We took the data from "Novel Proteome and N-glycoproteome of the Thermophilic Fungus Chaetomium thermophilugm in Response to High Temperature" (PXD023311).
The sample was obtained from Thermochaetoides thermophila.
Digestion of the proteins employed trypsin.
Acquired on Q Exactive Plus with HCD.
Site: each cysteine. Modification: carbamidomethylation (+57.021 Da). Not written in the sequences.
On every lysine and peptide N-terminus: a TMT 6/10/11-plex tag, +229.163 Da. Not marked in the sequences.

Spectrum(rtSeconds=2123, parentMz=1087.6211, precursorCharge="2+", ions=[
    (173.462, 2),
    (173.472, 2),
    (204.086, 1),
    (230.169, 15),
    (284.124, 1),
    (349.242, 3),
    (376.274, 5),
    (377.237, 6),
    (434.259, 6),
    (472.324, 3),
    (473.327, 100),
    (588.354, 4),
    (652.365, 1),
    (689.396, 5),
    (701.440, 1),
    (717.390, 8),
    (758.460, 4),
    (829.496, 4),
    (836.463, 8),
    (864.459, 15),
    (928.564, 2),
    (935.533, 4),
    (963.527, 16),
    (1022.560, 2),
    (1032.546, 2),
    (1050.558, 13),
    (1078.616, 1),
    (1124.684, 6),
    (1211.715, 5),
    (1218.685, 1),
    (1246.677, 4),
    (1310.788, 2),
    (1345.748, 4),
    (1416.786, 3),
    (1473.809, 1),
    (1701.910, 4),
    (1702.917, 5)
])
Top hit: FGPWFVSPVVAGLDPK
Match confidence: near certain
Modified residues: only the fixed ones; Formula: C101[13C]8H162N20[15N]2O24; Mass error: -3.0 ppm; Bonds covered: 13 of 15; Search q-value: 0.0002; Source protein: Proteasome subunit beta (CTHT_0054190, G0SBN3); Taxon: Chaetomium thermophilum; Precursor neutral mass: 2173.228 Da; Stretches of unproven order: P3-W4, P8-V9
Peak assignments: 376.274 y1 | 473.327 y2 | 588.354 y3 | 701.440 y4 | 758.460 y5 | 829.496 y6 | 928.564 y7 | 1124.684 y9 | 1211.715 y10 | 1310.788 y11 | 377.237 b1 | 434.259 b2 | 717.390 b4 | 864.459 b5 | 963.527 b6 | 1050.558 b7 | 1246.677 b9 | 1345.748 b10 | 1416.786 b11 | 1473.809 b12 | 1701.910 b14 | 1032.546 b7-18 | 349.242 a1 | 689.396 a4 | 836.463 a5 | 935.533 a6 | 1022.560 a7 | 1218.685 a9 | 1078.616 parent-18^2 | 230.169 tag ion | 1702.917 b14 M+1